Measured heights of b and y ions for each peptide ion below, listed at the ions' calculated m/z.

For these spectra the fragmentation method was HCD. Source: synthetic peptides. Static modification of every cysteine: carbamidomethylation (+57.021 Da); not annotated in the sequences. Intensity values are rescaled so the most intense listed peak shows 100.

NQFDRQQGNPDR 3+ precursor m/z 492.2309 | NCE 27
175.119 7 "y1"; 194.103 3 "y3++";
243.109 13 "b2"; 387.199 16 "y3";
390.177 2 "b3"; 485.744 7 "y8++";
501.242 4 "y4"; 543.258 22 "y9++";
558.263 11 "y5"; 616.792 100 "y10++";
680.821 5 "y11++"; 686.322 11 "y6"

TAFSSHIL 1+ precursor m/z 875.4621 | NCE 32
173.092 7 "b2"; 320.160 12 "b3";
382.245 37 "y3"; 407.193 4 "b4";
469.277 10 "y4"; 494.225 5 "b5";
556.309 16 "y5"; 631.283 100 "b6";
703.377 11 "y6"; 744.367 62 "b7"

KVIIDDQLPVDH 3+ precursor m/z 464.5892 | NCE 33
156.077 100 "y1"; 228.171 2 "b2";
234.116 23 "y4++"; 271.104 38 "y2";
341.255 8 "b3"; 370.172 10 "y3";
454.339 11 "b4"; 467.225 50 "y4";
569.366 2 "b5"; 580.309 4 "y5";
632.333 3 "y11++"; 684.393 7 "b6";
812.451 12 "b7"

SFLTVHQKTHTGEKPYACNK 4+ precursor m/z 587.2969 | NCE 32
147.113 12 "y1"; 235.108 61 "b2";
261.156 9 "y2"; 348.192 7 "b3";
376.673 23 "y6++"; 421.186 7 "y3";
435.540 5 "y11+++"; 440.721 5 "y7++";
449.239 5 "b4"; 492.223 12 "y4";
533.753 5 "y9++"; 554.607 4 "y14+++";
584.277 18 "y10++"; 590.317 4 "b10++";
600.293 61 "y15+++"; 633.316 32 "y16+++";
652.806 7 "y11++"; 655.287 16 "y5";
666.999 55 "y17+++"; 703.330 9 "y12++";
704.693 100 "y18+++"; 752.340 48 "y6";
753.716 5 "y19+++"; 767.378 14 "y13++";
797.920 4 "b14++"; 831.407 16 "y14++";
899.936 16 "y15++"; 1066.499 7 "y9"

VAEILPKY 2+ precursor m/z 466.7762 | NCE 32
171.113 34 "b2"; 182.081 5 "y1";
300.155 15 "b3"; 310.176 16 "y2";
407.229 100 "y3"; 413.239 3 "b4";
520.313 19 "y4"; 633.397 8 "y5";
762.440 11 "y6"; 833.477 15 "y7"

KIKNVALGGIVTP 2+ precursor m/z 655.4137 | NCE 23
116.071 16 "y1"; 217.118 32 "y2";
242.186 2 "b2"; 316.187 2 "y3";
441.282 2 "b9++"; 484.324 3 "b4";
497.824 11 "b10++"; 547.358 23 "b11++";
583.393 3 "b5"; 597.882 100 "b12++";
654.430 3 "b6"; 767.514 6 "b7";
824.535 1 "b8"; 881.557 2 "b9";
994.641 8 "b10"; 1093.709 20 "b11";
1194.757 8 "b12"

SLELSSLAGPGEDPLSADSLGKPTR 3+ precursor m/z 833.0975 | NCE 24
201.123 9 "b2"; 330.166 16 "b3";
373.219 5 "y3"; 443.250 7 "b4";
530.282 4 "b5"; 558.336 2 "y5";
617.314 3 "b6"; 621.346 5 "y12++";
678.859 4 "y13++"; 730.398 4 "b7";
743.381 2 "y14++"; 758.452 3 "y7";
801.435 6 "b8"; 820.418 46 "y16++";
848.929 100 "y17++"; 858.457 3 "b9";
873.479 1 "y8"; 884.447 67 "y18++";
940.989 15 "y19++"; 944.516 1 "y9";
984.505 19 "y20++"; 1028.021 25 "y21++";
1031.548 2 "y10"; 1084.563 8 "y22++";
1149.085 5 "y23++"; 1241.685 11 "y12";
1356.712 2 "y13"

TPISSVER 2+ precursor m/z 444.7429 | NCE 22
175.119 3 "y1"; 199.108 19 "b2";
304.162 1 "y2"; 312.192 13 "b3";
345.693 13 "y6++"; 394.219 100 "y7++";
399.224 5 "b4"; 403.230 3 "y3";
490.262 15 "y4"; 577.294 61 "y5";
690.378 40 "y6"; 714.367 1 "b7";
787.431 6 "y7"

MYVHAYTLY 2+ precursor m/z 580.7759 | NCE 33
182.081 100 "y1"; 295.111 8 "b2";
295.165 14 "y2"; 394.180 3 "b3";
531.238 29 "b4"; 602.276 56 "b5";
765.339 30 "b6"; 866.387 30 "b7";
979.471 4 "b8"